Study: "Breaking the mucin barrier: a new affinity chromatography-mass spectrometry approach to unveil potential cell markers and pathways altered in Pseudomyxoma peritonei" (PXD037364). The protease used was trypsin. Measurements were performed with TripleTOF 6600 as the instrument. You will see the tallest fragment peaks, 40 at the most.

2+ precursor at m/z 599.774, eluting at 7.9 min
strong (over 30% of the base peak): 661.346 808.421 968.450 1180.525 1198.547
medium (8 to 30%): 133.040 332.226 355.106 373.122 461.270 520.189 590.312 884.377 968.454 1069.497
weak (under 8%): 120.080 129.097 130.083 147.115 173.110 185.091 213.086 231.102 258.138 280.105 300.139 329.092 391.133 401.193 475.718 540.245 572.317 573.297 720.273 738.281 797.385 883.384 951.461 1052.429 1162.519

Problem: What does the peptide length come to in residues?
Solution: The peptide is 10 residues long.

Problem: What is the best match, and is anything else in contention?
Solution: ETC[+57.0215]FAEEGKK (high, 99%)

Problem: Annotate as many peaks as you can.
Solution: 120.080 [immonium F] | 147.115 [y1] | 213.086 [b2-H2O] | 231.102 [b2] | 332.226 [y3] | 373.122 [b3-H2O] | 391.133 [b3] | 461.270 [y4] | 475.718 [y8-H2O^2] | 520.189 [b4-H2O] | 573.297 [y5-NH3] | 590.312 [y5] | 661.346 [y6] | 720.273 [b6-H2O] | 738.281 [b6] | 808.421 [y7] | 968.450 [y8] | 1052.429 [b9] | 1069.497 [y9] | 1198.547 [prec]

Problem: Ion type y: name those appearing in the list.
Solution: y1, y3, y4, y5, y6, y7, y8 and y9.

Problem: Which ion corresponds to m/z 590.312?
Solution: The peak at m/z 590.312 is assigned to y5, which represents the last 5 residues (EEGKK), charge 1+.